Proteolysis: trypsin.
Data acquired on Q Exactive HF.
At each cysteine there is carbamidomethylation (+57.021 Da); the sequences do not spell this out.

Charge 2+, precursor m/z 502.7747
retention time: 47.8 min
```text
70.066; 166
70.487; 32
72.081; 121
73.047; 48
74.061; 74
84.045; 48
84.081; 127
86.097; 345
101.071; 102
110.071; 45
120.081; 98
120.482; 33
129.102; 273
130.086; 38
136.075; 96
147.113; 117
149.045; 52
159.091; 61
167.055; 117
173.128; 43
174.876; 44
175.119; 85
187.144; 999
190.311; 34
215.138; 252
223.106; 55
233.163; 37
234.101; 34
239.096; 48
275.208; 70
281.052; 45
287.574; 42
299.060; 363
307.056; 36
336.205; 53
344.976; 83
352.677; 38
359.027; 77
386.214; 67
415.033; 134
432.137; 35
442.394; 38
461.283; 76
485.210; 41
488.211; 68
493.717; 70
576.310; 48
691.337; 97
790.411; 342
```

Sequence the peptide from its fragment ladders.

A precursor at m/z 502.7747 with charge 2+ means a neutral mass of 1003.535 Da.

Take water plus a proton (19.018) as the start and read the y series from the C-terminus:
y1 147.113: +128.095 = K
y2 275.208: +128.095 = K
y3 461.283: +186.075 = W
y4 576.310: +115.027 = D
y5 691.337: +115.027 = D
y6 790.411: +99.074 = V
Delta mass, final y ion to intact peptide (MH+): 214.13 = perhaps L/I + T (order unknown)

From these steps alone: [214.13 Da]VDDWKK.

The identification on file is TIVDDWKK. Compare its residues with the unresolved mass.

214.13 = TI (calculated 214.132)
Total: 1003.534 Da calculated, 1003.535 Da from the precursor.

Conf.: almost certain, 99%
Interpreted peaks: y1 147.113; y2 275.208; y3 461.283; y4 576.310; y5 691.337; y6 790.411; b2 215.138; y1-18 129.102; y1-17 130.086; a1 74.061; a2 187.144; imm V 72.081; imm K-17 84.081; imm L/I 86.097; imm W 159.091